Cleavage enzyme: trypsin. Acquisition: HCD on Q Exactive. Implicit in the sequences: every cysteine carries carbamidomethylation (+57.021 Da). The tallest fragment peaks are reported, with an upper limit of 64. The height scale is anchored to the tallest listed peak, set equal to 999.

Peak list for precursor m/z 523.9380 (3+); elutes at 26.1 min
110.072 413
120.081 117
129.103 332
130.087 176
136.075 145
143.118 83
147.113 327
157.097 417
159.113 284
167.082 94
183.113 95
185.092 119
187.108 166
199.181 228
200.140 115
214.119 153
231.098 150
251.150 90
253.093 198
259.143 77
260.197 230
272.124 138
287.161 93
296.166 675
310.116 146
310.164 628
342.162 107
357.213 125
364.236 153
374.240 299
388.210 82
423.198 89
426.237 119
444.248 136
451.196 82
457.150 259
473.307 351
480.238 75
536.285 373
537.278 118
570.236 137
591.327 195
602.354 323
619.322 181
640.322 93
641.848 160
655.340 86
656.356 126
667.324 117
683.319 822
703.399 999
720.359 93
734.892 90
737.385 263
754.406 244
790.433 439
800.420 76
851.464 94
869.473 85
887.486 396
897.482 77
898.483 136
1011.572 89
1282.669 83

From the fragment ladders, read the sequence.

In neutral form, the 3+ precursor at m/z 523.9380 has a mass of 1568.792 Da.

Reading the y ions from the C-terminus, with water plus a proton (19.018) as the start:
y1 147.113: +128.095 = K
y2 260.197: +113.084 = L/I
y3 374.240: +114.043 = N
y4 473.307: +99.067 = V
y5 602.354: +129.047 = E
y6 703.399: +101.045 = T
y7 790.433: +87.034 = S
y8 887.486: +97.053 = P
Subtract the last y ion from the whole peptide (MH+): 682.31 = a stretch of undetermined residues

Reading from the N-terminal end, the b series starts at a proton (1.007):
b? 364.236: +363.229 = a stretch of undetermined residues
b? 536.285: +172.049 = a mass that would fit D + G
b? 683.319: +147.034 = M(+15.99)

So far the sequence reads <363.229><172.049>M(ox)PSTEVNLK, with masses in place of the unread parts. L = Leu or Ile.

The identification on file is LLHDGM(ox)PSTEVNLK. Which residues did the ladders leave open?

363.229: LLH, 363.227 by calculation
172.049: DG, 172.048 by calculation
Its calculated mass is 1568.787 Da, and the precursor gives 1568.792.

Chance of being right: 99%
Annotated peaks: 110.072 imm H; 129.103 y1-H2O; 130.087 y1-NH3; 147.113 y1; 157.097 int(PS-CO); 167.082 int(PS-H2O); 185.092 int(PS); 199.181 a2; 214.119 int(VN); 231.098 int(TE); 251.150 int(LH); 253.093 int(HD); 260.197 y2; 310.116 int(HDG); 342.162 b6 2+; 357.213 y3-NH3; 364.236 b3; 374.240 y3; 423.198 int(LHDG); 444.248 y8 2+; 457.150 int(HDGM(ox)); 473.307 y4; 536.285 b5; 602.354 y5; 619.322 b6-CH4SO; 683.319 b6; 703.399 y6; 790.433 y7; 869.473 y8-H2O; 887.486 y8